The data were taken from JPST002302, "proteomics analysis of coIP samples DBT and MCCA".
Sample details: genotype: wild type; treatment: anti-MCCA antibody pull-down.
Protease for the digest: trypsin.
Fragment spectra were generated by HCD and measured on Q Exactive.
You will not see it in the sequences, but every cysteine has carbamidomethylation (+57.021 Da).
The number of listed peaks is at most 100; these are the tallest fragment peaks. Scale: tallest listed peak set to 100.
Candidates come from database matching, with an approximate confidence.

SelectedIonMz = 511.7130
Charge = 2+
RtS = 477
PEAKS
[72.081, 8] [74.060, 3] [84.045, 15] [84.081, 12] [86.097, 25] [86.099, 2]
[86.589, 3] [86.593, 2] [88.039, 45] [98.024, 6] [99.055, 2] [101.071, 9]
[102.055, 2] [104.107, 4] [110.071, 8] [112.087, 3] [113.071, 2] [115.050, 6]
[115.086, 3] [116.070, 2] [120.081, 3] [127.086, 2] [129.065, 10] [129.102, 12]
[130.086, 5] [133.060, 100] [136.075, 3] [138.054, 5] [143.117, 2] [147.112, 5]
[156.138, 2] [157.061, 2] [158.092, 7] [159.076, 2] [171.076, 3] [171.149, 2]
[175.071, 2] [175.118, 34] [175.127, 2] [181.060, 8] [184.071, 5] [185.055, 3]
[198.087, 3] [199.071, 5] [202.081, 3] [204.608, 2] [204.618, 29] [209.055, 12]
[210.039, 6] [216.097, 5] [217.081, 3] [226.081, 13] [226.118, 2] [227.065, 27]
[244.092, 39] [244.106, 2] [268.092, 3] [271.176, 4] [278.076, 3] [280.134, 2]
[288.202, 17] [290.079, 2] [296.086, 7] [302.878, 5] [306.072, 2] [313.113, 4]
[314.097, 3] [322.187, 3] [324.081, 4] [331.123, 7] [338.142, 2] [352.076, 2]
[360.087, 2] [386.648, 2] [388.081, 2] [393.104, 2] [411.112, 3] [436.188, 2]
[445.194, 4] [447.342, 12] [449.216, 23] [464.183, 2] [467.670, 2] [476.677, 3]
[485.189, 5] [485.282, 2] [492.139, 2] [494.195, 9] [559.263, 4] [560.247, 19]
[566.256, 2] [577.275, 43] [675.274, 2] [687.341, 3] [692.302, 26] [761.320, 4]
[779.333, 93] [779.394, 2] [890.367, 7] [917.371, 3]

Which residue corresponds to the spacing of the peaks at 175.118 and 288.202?
The observed gap, 113.084, agrees with the residue mass of leucine or isoleucine (L/I), 113.084.

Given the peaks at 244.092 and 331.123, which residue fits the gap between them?
The separation is 87.031, consistent with serine (S) at residue mass 87.032.

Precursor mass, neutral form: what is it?
1021.411 Da, found by subtracting 1.00728 from the m/z and multiplying the difference by 2.

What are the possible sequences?
DQSDQ(deam)CLR
Confidence in the match: 95%

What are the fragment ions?
84.045 -> imm. Q-17; 86.097 -> imm. L/I; 88.039 -> a1; 101.071 -> imm. Q; 112.087 -> imm. R-17; 158.092 -> y1-17; 175.118 -> y1; 216.097 -> a2; 226.081 -> b2-18; 227.065 -> b2-17; 244.092 -> b2; 271.176 -> y2-17; 288.202 -> y2; 290.079 -> int. Q(deam)C; 313.113 -> b3-18; 314.097 -> b3-17; 331.123 -> b3; 338.142 -> y5-17(2+); 445.194 -> y7-18(2+); 492.139 -> int. SDQ(deam)C; 559.263 -> y4-18; 560.247 -> y4-17; 577.275 -> y4; 675.274 -> y5-17; 692.302 -> y5; 761.320 -> y6-18; 779.333 -> y6; 890.367 -> y7-17

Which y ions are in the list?
y1, y2, y4, y5 and y6.